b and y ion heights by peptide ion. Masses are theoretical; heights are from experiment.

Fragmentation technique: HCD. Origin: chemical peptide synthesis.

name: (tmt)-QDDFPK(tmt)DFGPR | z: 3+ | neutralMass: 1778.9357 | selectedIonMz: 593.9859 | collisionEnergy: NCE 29
(473.256 8%) "b2",
(476.262 69%) "y4",
(588.283 38%) "b3",
(596.837 54%) "y8++",
(652.848 100%) "b7++",
(654.351 8%) "y9++"

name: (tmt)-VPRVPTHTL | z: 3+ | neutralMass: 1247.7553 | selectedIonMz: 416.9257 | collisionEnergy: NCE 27
(132.102 7%) "y1",
(233.150 35%) "y2",
(284.658 1%) "y5++",
(291.700 9%) "b3++",
(329.239 6%) "b1",
(341.234 2%) "b4++",
(370.208 2%) "y3",
(389.760 1%) "b5++",
(426.291 9%) "b2",
(440.284 43%) "b6++",
(460.769 1%) "y8++",
(508.814 100%) "b7++",
(559.338 10%) "b8++",
(879.561 1%) "b6"

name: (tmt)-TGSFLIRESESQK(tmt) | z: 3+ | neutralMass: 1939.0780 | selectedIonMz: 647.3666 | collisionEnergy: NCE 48
(331.218 18%) "b1",
(376.276 48%) "y1",
(388.239 15%) "b2",
(475.271 76%) "b3",
(502.808 3%) "b7++",
(504.334 13%) "y2",
(591.366 23%) "y3",
(622.340 100%) "b4",
(675.367 4%) "b10++",
(720.409 8%) "y4",
(735.424 55%) "b5",
(807.441 12%) "y5",
(848.508 11%) "b6",
(936.484 6%) "y6"

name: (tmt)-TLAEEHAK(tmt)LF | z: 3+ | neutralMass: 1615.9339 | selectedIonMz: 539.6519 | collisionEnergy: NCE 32
(166.086 3%) "y1",
(279.170 1%) "y2",
(331.218 3%) "b1",
(422.766 24%) "y5++",
(444.302 7%) "b2",
(455.745 65%) "b6++",
(487.287 14%) "y6++",
(491.264 31%) "b7++",
(515.339 16%) "b3",
(551.808 1%) "y7++",
(587.327 1%) "y8++",
(636.428 53%) "y3",
(643.869 1%) "y9++",
(644.382 60%) "b4",
(669.893 3%) "b8++",
(707.465 74%) "y4",
(773.424 100%) "b5",
(844.524 11%) "y5",
(910.483 2%) "b6",
(973.567 3%) "y6",
(981.520 1%) "b7"

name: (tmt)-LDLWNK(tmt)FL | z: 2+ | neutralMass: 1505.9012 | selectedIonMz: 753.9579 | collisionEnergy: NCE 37
(343.254 22%) "b1",
(458.281 100%) "b2",
(571.365 35%) "b3",
(614.876 27%) "b6++",
(636.428 18%) "y3",
(688.411 16%) "b7++",
(750.471 27%) "y4",
(757.445 20%) "b4",
(871.488 18%) "b5",
(936.550 22%) "y5",
(1049.635 25%) "y6",
(1164.661 17%) "y7"

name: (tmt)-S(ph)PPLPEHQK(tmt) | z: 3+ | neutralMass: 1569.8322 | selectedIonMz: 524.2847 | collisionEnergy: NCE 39
(321.200 79%) "y3++",
(376.276 81%) "y1",
(385.722 5%) "y4++",
(397.169 79%) "b1",
(434.248 47%) "y5++",
(490.790 3%) "y6++",
(494.221 8%) "b2",
(504.334 100%) "y2",
(539.316 5%) "y7++",
(587.843 30%) "y8++",
(591.274 3%) "b3",
(641.393 41%) "y3",
(704.358 37%) "b4",
(770.436 12%) "y4",
(867.489 28%) "y5",
(930.453 7%) "b6",
(980.573 2%) "y6",
(1077.625 4%) "y7"

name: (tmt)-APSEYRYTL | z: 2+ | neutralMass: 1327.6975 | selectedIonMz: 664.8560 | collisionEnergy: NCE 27
(233.150 11%) "y2",
(301.207 100%) "b1",
(398.260 3%) "b2",
(467.253 32%) "b6++",
(485.292 4%) "b3",
(514.756 5%) "y8++",
(548.785 11%) "b7++",
(599.309 25%) "b8++",
(614.335 87%) "b4",
(715.377 74%) "y5",
(777.398 5%) "b5",
(1028.505 77%) "y8"

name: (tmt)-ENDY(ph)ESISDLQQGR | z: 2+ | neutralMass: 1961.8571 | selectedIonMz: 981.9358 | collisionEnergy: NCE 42
(175.119 39%) "y1",
(232.140 20%) "y2",
(359.213 45%) "b1",
(360.199 16%) "y3",
(473.256 18%) "b2",
(488.258 11%) "y4",
(588.283 66%) "b3",
(601.342 100%) "y5",
(716.369 7%) "y6",
(803.401 10%) "y7",
(831.312 11%) "b4",
(916.485 4%) "y8",
(960.355 12%) "b5",
(1003.517 10%) "y9",
(1047.387 9%) "b6",
(1362.530 6%) "b9"

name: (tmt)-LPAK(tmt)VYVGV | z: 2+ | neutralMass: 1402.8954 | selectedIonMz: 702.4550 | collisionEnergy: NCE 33
(175.108 1%) "y2",
(274.176 1%) "y3",
(343.254 100%) "b1",
(434.805 10%) "b4++",
(440.307 1%) "b2",
(484.339 22%) "b5++",
(511.344 2%) "b3",
(531.331 10%) "y8++",
(565.871 55%) "b6++",
(615.405 50%) "b7++",
(643.915 14%) "b8++",
(893.566 1%) "y6",
(1061.656 33%) "y8"

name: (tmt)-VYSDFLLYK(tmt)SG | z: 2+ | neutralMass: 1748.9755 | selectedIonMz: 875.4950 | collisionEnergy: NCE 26
(329.239 46%) "b1",
(492.302 24%) "b2",
(520.329 26%) "y3",
(683.393 38%) "y4",
(694.361 79%) "b4",
(794.463 99%) "b9++",
(796.477 28%) "y5",
(837.979 70%) "b10++",
(841.429 21%) "b5",
(954.513 51%) "b6",
(1056.629 94%) "y7",
(1067.597 44%) "b7",
(1230.661 19%) "b8",
(1258.688 38%) "y9",
(1421.751 100%) "y10"

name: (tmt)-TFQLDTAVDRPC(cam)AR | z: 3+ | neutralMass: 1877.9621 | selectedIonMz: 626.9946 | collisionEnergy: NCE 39
(175.119 37%) "y1",
(246.156 5%) "y2",
(252.123 3%) "y4++",
(330.174 73%) "y5++",
(331.218 18%) "b1",
(387.687 4%) "y6++",
(406.187 3%) "y3",
(437.222 2%) "y7++",
(472.740 4%) "y8++",
(478.286 24%) "b2",
(503.239 49%) "y4",
(523.264 100%) "y9++",
(580.777 5%) "y10++",
(606.345 51%) "b3",
(637.320 7%) "y11++",
(659.341 16%) "y5",
(688.872 5%) "b10++",
(701.349 4%) "y12++",
(719.429 11%) "b4",
(774.368 2%) "y6",
(774.883 12%) "y13++",
(817.414 5%) "b12++",
(834.456 46%) "b5",
(852.932 5%) "b13++",
(935.504 6%) "b6",
(1006.541 7%) "b7",
(1045.521 3%) "y9",
(1220.636 3%) "b9"

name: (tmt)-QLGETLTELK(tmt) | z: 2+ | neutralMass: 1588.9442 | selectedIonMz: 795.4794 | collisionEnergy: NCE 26
(358.229 100%) "b1",
(376.276 65%) "y1",
(471.313 69%) "b2",
(489.360 63%) "y2",
(528.334 17%) "b3",
(618.402 23%) "y3",
(657.377 46%) "b4",
(719.450 40%) "y4",
(758.425 30%) "b5",
(832.534 26%) "y5",
(871.509 34%) "b6",
(933.582 40%) "y6",
(972.556 16%) "b7",
(1062.624 14%) "y7",
(1101.599 44%) "b8",
(1119.646 65%) "y8",
(1214.683 32%) "b9",
(1232.730 72%) "y9"

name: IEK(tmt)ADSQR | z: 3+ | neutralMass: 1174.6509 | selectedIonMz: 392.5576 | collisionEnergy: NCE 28
(175.119 23%) "y1",
(243.134 17%) "b2",
(300.700 9%) "b3++",
(303.178 2%) "y2",
(390.210 45%) "y3",
(467.269 100%) "y6++",
(505.237 19%) "y4",
(531.791 86%) "y7++",
(576.274 24%) "y5",
(600.392 1%) "b3"